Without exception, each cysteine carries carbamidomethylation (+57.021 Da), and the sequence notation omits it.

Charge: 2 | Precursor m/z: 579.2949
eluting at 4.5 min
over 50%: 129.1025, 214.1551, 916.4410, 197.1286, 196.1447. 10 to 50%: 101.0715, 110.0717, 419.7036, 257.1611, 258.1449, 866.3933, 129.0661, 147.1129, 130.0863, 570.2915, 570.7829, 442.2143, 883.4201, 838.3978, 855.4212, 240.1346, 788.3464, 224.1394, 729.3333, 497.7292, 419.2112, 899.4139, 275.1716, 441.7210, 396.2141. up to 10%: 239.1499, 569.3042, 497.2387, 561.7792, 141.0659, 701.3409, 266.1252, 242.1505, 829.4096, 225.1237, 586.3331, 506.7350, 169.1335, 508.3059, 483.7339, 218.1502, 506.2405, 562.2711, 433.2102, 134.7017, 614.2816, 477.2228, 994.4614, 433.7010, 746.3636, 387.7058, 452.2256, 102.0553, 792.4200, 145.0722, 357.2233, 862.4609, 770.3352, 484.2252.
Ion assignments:
y1 147.11
y2 275.17
y6 829.41
y7 916.44
b2 242.15
b5 586.33
b6 746.36
b7 883.42
b7++ 442.21
b8++ 506.24
y1-H2O 129.10
y1-NH3 130.09
y2-H2O 257.16
y2-NH3 258.14
y7-NH3 899.41
b2-H2O 224.14
b2-NH3 225.12
b5-NH3 569.30
b6-NH3 729.33
b7-NH3 866.39
b7-H2O++ 433.21
b7-NH3++ 433.70
b8-NH3 994.46
b8-H2O++ 497.24
b8-NH3++ 497.73
a1 101.07
a2 214.16
a7 855.42
precursor-H2O++ 570.29
precursor-NH3++ 570.78
internal-HQ 266.13
H immonium 110.07
Peptide call: QLSTRCHQK, high, 99%
PTMs: only the fixed ones
Calculated monoisotopic mass: 1156.5771 Da
Precursor mass error: -1.6 ppm
Matched intensity: 65%
Backbone bonds with an ion: 6 of 8
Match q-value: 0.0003
Protein: Golgi apparatus protein 1 (Glg1, Q61543)

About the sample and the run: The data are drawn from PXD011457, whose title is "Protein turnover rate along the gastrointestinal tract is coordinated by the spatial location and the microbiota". This sample is of Mus musculus origin. Cleaved with trypsin. Fragmentation was carried out by HCD.